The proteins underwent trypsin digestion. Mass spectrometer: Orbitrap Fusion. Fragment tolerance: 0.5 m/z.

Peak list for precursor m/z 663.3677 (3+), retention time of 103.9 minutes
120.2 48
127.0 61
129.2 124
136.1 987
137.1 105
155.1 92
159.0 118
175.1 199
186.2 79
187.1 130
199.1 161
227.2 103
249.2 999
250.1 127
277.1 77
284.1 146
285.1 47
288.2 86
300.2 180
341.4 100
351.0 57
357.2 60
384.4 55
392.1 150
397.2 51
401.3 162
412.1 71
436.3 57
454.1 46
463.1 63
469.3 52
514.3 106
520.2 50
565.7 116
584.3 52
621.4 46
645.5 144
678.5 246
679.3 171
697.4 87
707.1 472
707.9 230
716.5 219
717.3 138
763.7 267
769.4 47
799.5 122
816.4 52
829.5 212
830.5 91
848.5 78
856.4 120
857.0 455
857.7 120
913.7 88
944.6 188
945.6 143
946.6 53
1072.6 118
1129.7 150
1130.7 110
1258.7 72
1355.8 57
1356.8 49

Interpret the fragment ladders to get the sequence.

The precursor at m/z 663.3677 with charge 3+ has a neutral mass of 1987.081 Da.

Starting from water plus a proton (19.018), the y series reads from the C-terminus:
y1 175.1: +156.1 = R
y2 288.2: +113.1 = L/I
y3 401.3: +113.1 = L/I
y4 514.3: +113.0 = L/I
y5 645.5: +131.2 = M
y6 716.5: +71.0 = A
y7 829.5: +113.0 = L/I
y8 944.6: +115.1 = D
y9 1072.6: +128.0 = K/Q
y10 1129.7: +57.1 = G
y11 1258.7: +129.0 = E
y12 1355.8: +97.1 = P
Subtracting the last y ion from MH+: 632.3 = an open gap

With a proton (1.007) as the starting point, the b ladder from the N-terminus reads:
b2 277.1: +276.1 = a gap (could be E + F, or E + M(+15.99), or L/I + Y, in either order)
b3 392.1: +115.0 = D
b4 463.1: +71.0 = A

From b 463.1, y 1355.8 and the neutral mass: 170.2 = a gap (could be A + V, or G + L/I, in either order)

From these steps alone: [276.1 Da]DA[170.2 Da]PEG(K/Q)DLAMLLLR. L stands for leucine or isoleucine, which have the same mass.

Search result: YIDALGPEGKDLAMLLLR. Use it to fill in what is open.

276.1 = YI (calculated 276.147)
170.2 = LG (calculated 170.106)
Total: 1987.081 Da calculated, 1987.081 Da from the precursor.

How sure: 0.99
Fragment matches:
* 249.2 = a2
* 136.1 = immonium Y
* 707.1 = y13++
* 763.7 = y14++
* 678.5 = y12++
* 716.5 = y6
* 829.5 = y7
* 175.1 = y1
* 944.6 = y8
* 401.3 = y3
* 392.1 = b3
* 1129.7 = y10
* 645.5 = y5
* 945.6 = y8 isotope
* 856.4 = y16++
* 1072.6 = y9
* 565.7 = y10++ or y16-H2O+++
* 1130.7 = y10 isotope
* 514.3 = y4
* 830.5 = y7 isotope
* 288.2 = y2
* 277.1 = b2
* 1258.7 = y11
* 463.1 = b4
* 1355.8 = y12
* 1356.8 = y12 isotope